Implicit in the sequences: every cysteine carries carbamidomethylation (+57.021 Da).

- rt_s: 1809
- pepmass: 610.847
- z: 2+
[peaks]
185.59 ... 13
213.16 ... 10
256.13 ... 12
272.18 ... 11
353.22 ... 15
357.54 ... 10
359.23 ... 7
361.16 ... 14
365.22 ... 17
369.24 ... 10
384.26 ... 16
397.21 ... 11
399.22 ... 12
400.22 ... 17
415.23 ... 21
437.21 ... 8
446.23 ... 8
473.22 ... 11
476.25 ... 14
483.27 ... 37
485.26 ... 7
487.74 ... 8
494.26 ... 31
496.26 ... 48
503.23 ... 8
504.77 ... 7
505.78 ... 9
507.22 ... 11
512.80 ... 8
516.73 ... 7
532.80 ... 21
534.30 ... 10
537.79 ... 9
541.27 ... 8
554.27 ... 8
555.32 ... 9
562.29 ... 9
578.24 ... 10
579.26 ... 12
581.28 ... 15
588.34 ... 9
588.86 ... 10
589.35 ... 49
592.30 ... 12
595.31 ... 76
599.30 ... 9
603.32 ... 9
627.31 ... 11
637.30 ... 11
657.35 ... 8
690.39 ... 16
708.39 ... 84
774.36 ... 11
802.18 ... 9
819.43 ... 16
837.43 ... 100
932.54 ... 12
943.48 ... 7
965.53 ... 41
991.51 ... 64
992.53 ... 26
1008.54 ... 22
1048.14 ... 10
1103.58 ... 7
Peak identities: 365.22: y3, 494.26: y4, 595.31: y5, 708.39: y6, 837.43: y7, 1008.54: y8, 504.77: y8(2+), 213.16: b2, 384.26: b3, 537.79: b9(2+), 476.25: y4-H2O, 690.39: y6-H2O, 819.43: y7-H2O, 991.51: y8-NH3, 496.26: y8-NH3(2+), 473.22: internal ELTE
Potential peptides:
  LVK[+43.0058]ELTEFAK 50%
  [+43.0058]-LVKELTEFAK 35%
Measured neutral mass: 1219.679 Da

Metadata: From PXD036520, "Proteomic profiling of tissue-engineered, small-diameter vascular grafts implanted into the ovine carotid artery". Sample species: Ovis aries. The protease here was trypsin. MS instrument: timsTOF Pro.